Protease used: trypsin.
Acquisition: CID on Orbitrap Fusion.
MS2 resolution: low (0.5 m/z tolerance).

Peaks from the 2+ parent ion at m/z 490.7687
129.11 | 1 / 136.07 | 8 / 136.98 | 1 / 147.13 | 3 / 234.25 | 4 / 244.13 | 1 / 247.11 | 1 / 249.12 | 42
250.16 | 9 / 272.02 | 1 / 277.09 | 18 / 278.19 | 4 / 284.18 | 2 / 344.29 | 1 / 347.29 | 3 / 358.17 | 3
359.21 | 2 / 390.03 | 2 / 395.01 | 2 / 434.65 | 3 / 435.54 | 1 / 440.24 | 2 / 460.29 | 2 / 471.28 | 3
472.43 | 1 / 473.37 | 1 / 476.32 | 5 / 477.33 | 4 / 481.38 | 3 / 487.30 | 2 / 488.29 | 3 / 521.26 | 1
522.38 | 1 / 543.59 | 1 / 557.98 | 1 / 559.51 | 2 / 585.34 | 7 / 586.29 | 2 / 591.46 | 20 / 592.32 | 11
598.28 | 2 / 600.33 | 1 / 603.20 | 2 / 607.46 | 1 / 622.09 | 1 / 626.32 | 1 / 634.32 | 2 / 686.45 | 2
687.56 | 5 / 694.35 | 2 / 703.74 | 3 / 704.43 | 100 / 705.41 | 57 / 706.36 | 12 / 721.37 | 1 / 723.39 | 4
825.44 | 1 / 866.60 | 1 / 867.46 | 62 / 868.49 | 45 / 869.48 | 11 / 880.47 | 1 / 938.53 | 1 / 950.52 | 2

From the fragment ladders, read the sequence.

At charge 2+, a precursor m/z of 490.7687 gives a neutral mass of 979.523 Da.

The y-ion series, read from the C-terminus, with a start of 19.018 (water plus a proton):
y1 147.13: +128.11 = K/Q
y2 234.25: +87.12 = S
y3 347.29: +113.04 = L/I
y4 476.32: +129.03 = E
y5 591.46: +115.14 = D
y6 704.43: +112.97 = L/I
y7 867.46: +163.03 = Y
Spacing between the final y ion and MH+: 113.07 = L/I

IYLDELSK, calculated mass 979.523 Da, is the peptide that was matched. Caveat: nothing in these steps tells L from I or K from Q.

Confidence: 0.99
Fragment matches:
  136.07 Imm-Y
  147.13 y1+
  234.25 y2+
  249.12 a2+
  277.09 b2+
  347.29 y3+
  476.32 y4+
  488.29 b4-NH3+
  591.46 y5+
  686.45 y6-H2O+
  704.43 y6+
  705.41 y6+ M+1
  867.46 y7+
  868.49 y7+ M+1